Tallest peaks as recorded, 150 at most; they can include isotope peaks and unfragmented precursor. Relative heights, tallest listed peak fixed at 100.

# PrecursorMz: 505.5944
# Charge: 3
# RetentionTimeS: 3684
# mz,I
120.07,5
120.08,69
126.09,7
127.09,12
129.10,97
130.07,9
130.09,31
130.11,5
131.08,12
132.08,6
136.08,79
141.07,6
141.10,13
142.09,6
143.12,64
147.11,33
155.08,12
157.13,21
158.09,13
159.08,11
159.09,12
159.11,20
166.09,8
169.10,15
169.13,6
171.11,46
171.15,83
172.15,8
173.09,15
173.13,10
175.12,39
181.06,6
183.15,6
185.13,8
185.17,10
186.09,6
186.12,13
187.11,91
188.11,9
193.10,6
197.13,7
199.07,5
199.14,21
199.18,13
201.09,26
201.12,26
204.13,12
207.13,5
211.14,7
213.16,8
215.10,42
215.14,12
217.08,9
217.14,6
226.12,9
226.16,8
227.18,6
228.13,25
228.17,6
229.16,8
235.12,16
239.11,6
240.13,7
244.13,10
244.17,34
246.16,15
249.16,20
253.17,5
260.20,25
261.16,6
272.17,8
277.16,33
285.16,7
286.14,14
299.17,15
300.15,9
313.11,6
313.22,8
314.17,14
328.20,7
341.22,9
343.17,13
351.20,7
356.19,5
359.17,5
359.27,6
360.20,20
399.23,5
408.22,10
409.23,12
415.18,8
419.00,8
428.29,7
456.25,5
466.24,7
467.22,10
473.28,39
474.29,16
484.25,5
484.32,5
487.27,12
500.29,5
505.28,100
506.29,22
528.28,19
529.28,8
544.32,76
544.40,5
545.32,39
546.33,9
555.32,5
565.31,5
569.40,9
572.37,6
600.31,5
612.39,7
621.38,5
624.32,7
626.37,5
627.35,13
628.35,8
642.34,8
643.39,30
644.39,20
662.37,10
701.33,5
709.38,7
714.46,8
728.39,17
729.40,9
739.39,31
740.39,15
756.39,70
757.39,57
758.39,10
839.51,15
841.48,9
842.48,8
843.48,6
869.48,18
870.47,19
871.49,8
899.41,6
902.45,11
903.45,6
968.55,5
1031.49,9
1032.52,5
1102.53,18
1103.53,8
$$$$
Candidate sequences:
#1 VVDVAEYPHPGFGK (very high)
Chemical formula: C71H103N17O20
Precursor mass error: +3.2 ppm
Matched intensity: 29%
Bond coverage: 11 of 13
Assignments: F immonium (120.08); y1-H2O+ (129.10); y1-NH3+ (130.09); y1-H2O+ 13C (130.11); Y immonium (136.08); y1+ (147.11); a2+ (171.15); a2+ 13C (172.15); y2-H2O+ (186.12); y2-NH3+ (187.11); y2-NH3+ 13C (188.11); b2+ (199.14); y2+ (204.13); internal-DVA (286.14); b3+ (314.17); y3+ (351.20); internal-PGFG (359.17); y4+ (408.22); internal-DVAE (415.18); y6+ (642.34); y7+ (739.39); y7+ 13C (740.39); y8+ (902.45); y8+ 13C (903.45); y9+ (1031.49); y10+ (1102.53); y10+ 13C (1103.53)
Probable co-eluting peptide: LREEVEIVAINAR (3+, m/z 504.62): y1+ (175.12); y2+ (246.16); y3+ (360.20); b3+ (399.23); y4+ (473.28); b4+ (528.28); y5+ (544.32); b5+ (627.35); y6+ (643.39); b6+ (756.39); b7+ (869.48)

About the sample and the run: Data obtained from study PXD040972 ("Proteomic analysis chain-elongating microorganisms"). The sample: organism: Clostridium kluyveri-dominated enrichment culture; material: cell pellet; medium: mineral medium. The proteins were cleaved with trypsin. Fragmentation was carried out by HCD, with Q Exactive as the instrument.